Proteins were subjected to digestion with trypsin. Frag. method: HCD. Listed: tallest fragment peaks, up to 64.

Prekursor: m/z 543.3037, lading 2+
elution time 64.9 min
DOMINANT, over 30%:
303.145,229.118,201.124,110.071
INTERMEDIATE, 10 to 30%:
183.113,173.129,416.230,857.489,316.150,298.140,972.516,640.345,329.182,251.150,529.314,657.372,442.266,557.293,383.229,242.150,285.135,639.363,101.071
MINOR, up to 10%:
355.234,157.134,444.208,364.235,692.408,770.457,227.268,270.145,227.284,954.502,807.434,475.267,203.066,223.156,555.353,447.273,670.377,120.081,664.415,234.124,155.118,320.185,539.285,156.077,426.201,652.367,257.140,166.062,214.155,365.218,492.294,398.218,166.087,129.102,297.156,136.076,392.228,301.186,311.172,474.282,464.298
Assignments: 166.087 is y1 +F, 303.145 is y2 +H, 416.230 is y3 +L, 529.314 is y4 +L, 657.372 is y5 +Q, 770.457 is y6 +L, 857.489 is y7 +S, 972.516 is y8 +D, 229.118 is b2 +LD, 316.150 is b3 +S, 557.293 is b5 +LQ, 670.377 is b6 +L, 285.135 is y2-H2O, 398.218 is y3-H2O, 640.345 is y5-NH3, 954.502 is y8-H2O, 298.140 is b3-H2O, 539.285 is b5-H2O, 652.367 is b6-H2O, 201.124 is a2, 203.066 is int DS, 214.155 is int LQ-CO, 223.156 is int LH-CO, 242.150 is int LQ, 251.150 is int LH, 311.172 is int SLQ-H2O, 329.182 is int SLQ, 355.234 is int LQL, 364.235 is int LLH, 442.266 is int SLQL, 444.208 is int DSLQ, 492.294 is int QLLH, 101.071 is immonium Q, 110.071 is immonium H, 120.081 is immonium F
Putative peptide: LDSLQLLHF (50%) or LDSIQLLHF (50%)
Leucine and isoleucine cannot be told apart here.